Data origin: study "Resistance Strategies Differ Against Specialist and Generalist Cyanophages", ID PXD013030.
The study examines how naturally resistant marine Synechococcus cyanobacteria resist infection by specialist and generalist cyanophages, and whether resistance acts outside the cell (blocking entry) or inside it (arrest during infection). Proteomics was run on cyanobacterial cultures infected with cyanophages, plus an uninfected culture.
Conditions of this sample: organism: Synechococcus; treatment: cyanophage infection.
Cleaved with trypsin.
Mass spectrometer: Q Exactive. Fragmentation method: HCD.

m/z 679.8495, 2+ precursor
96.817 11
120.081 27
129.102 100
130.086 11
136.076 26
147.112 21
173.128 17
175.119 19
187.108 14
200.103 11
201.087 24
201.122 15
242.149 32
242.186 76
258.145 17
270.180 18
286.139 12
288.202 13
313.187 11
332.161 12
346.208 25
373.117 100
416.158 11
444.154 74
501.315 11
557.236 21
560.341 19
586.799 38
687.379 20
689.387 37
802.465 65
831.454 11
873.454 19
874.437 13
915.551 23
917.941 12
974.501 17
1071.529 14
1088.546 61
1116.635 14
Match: [-17.0265]-QNM[+15.9949]ALLETIAQK (confident)
Formula: C58H99N15O20S; Matched intensity: 50%; Cleavages seen: 7 of 11; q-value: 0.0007; Order not shown by the fragments: Q1-M3, T8-I9, A10-Q11
Annotated peaks: 147.112 y1+ +K, 346.208 y3+ +AQ, 560.341 y5+ +TI, 689.387 y6+ +E, 802.465 y7+ +L, 915.551 y8+ +L, 373.117 b3+ +[-17.0265]-QNM[+15.9949], 444.154 b4+ +A, 557.236 b5+ +L, 129.102 y1-H2O+, 130.086 y1-NH3+, 258.145 y2-NH3+, 416.158 a4+, 313.187 internal IAQ, 332.161 internal M[+15.9949]AL